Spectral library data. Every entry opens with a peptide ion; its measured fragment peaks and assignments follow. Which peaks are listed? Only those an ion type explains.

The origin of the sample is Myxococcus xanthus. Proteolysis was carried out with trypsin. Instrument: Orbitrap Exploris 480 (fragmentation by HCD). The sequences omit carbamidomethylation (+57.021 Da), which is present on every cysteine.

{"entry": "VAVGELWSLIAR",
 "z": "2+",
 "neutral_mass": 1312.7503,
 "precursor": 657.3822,
 "ms2": [[286.140, 16, "VGE internal"], [357.178, 12, "AVGE internal"], [359.240, 8, "y3"], [472.326, 10, "y4"], [559.358, 37, "y5"], [745.436, 86, "y6"], [858.517, 33, "y7"], [969.559, 7, "y8-H2O"], [987.564, 21, "y8"], [1044.583, 100, "y9"], [1143.659, 29, "y10"], [1214.686, 9, "y11"]]}
P(correct): 99%

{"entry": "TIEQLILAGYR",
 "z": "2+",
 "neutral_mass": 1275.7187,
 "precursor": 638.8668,
 "ms2": [[258.108, 19, "EQ internal"], [326.171, 3, "b3-H2O"], [338.183, 3, "y2"], [344.182, 12, "b3"], [353.181, 14, "IEQ-H2O internal"], [371.191, 13, "IEQ internal"], [395.203, 23, "y3"], [449.217, 4, "y4-NH3"], [454.230, 6, "b4-H2O"], [466.241, 42, "y4"], [472.241, 15, "b4"], [484.276, 5, "IEQL internal"], [557.328, 4, "a5"], [567.315, 8, "b5-H2O"], [579.325, 70, "y5"], [585.322, 11, "b5"], [680.399, 3, "b6-H2O"], [692.409, 77, "y6"], [698.405, 3, "b6"], [805.492, 55, "y7"], [916.519, 7, "y8-NH3"], [933.551, 48, "y8"], [1044.579, 8, "y9-H2O"], [1045.573, 9, "y9-NH3"], [1062.594, 100, "y9"]]}
P(correct): 99%

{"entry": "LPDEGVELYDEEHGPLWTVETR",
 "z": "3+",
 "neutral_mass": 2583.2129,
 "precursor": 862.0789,
 "ms2": [[276.166, 30, "y2"], [326.172, 15, "b3"], [342.128, 23, "PDE internal"], [455.213, 13, "b4"], [498.217, 15, "PDEGV internal"], [598.314, 25, "y10++"], [605.327, 14, "y5"], [727.357, 12, "y12++"], [740.342, 12, "b7"], [784.869, 16, "y13++"], [791.407, 15, "y6"], [792.346, 15, "b14++"], [824.388, 100, "y21+++"], [853.426, 38, "b8"], [866.403, 28, "y14++"], [922.943, 22, "y15++"], [978.458, 13, "y16-H2O++"], [987.463, 41, "y16++"], [987.963, 58, "y16++ M+1"], [1001.541, 34, "y8"], [1058.560, 55, "y9"], [1065.513, 45, "y18++"], [1130.035, 22, "y19++"], [1187.544, 47, "y20++"], [1195.614, 13, "y10"], [1236.073, 17, "y21++"]]}
P(correct): 99%

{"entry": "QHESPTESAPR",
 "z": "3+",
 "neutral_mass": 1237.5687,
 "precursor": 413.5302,
 "ms2": [[255.145, 21, "y2-NH3"], [272.172, 42, "y2"], [343.211, 24, "y3"], [430.242, 100, "y4"], [464.190, 24, "b4-H2O"], [465.173, 26, "b4-NH3"], [482.200, 22, "b4"], [541.277, 22, "y5-H2O"], [559.286, 57, "y5"]]}
P(correct): 99%